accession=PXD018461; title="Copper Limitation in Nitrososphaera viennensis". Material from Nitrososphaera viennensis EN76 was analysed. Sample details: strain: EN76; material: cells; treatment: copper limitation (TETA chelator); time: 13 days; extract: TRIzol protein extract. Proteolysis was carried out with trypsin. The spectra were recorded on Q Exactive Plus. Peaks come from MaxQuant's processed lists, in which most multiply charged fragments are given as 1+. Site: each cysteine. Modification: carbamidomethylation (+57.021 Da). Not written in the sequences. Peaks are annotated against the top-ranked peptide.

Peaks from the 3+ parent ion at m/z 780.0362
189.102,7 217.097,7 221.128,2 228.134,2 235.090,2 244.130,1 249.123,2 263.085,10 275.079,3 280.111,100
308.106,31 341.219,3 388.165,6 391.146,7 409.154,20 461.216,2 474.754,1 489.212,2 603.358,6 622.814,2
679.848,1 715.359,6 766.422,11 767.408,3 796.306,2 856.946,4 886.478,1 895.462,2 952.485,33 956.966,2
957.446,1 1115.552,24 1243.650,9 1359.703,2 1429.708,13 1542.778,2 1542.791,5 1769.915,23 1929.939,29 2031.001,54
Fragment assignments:
280.111,a(2)
2031.001,y(18)
952.485,y(8)
308.106,b(2)
1929.939,y(17)
1115.552,y(9)
1769.915,y(16)
409.154,b(3)
1429.708,y(12)
766.422,y(6)
1243.650,y(10)
391.146,b(3)-H2O
603.358,y(5)
388.165,CGGL internal
715.359,y(12)++
1542.791,y(13)
856.946,y(15)++
275.079,CGG internal
341.219,GGLI internal
221.128,FT-CO internal
228.134,GGL internal
956.966,y(17)-NH3++
796.306,b(7)
895.462,y(7)
249.123,FT internal
244.130,DK internal
Best match: CFTCGGLIADKYGEYSNRVK, near certain, 99%
Modifications: only the fixed ones
Elemental formula: C101H156N28O32S2
Monoisotopic mass: 2337.0882 Da
Precursor mass error: -0.6 ppm
Explained intensity: 90%
Backbone bonds with an ion: 12 of 19
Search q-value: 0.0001
Protein match: DNA-directed RNA polymerase subunit Rpo10 (rpoN, A0A060HQJ5)
Protein's organism: Nitrososphaera viennensis
Measured neutral mass: 2337.087 Da